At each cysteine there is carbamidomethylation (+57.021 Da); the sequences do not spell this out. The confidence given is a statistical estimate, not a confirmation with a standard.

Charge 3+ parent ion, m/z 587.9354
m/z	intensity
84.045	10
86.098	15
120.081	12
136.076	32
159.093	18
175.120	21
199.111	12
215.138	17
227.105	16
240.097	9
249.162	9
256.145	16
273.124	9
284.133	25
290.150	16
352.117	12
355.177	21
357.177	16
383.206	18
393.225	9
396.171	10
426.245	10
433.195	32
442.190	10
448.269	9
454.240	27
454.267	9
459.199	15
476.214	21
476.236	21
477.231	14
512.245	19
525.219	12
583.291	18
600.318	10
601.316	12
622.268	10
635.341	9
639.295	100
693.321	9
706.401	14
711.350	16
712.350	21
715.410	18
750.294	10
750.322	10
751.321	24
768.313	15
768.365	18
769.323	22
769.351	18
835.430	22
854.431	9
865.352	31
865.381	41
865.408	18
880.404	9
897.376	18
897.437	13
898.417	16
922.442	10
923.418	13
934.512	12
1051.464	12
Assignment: APWVEQEGPEYWDR (0.99)
Modified residues: none | Precursor error: +2.8 ppm | Intensity explained: 40% | Bonds covered: 8 of 13 | Source protein: HLA class I histocompatibility antigen, C alpha chain (HLA-C, P10321) | Location: 73-86 | Measured neutral mass: 1760.784 Da | Residues the ladder does not order: A1-W3, E7-G8, P9-E10, Y11-W12
Peak assignments: 639.295 -> y(4); 865.381 -> y(6); 136.076 -> Y immonium; 433.195 -> y(6)^2+; 454.240 -> b(4); 175.120 -> y(1); 355.177 -> b(3); 769.351 -> PWVEQE internal; 159.093 -> W immonium; 583.291 -> b(5); 290.150 -> y(2); 357.177 -> VEQ internal; 711.350 -> b(6); 459.199 -> y(3)-17; 1051.464 -> y(8); 84.045 -> E-18 immonium; 622.268 -> y(4)-17; 750.322 -> y(5)-18; 273.124 -> y(2)-17

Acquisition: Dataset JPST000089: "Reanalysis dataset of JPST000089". Source species: Homo sapiens. Peptides were produced with trypsin as the protease. The experiment used TripleTOF 5600 as its mass spectrometer.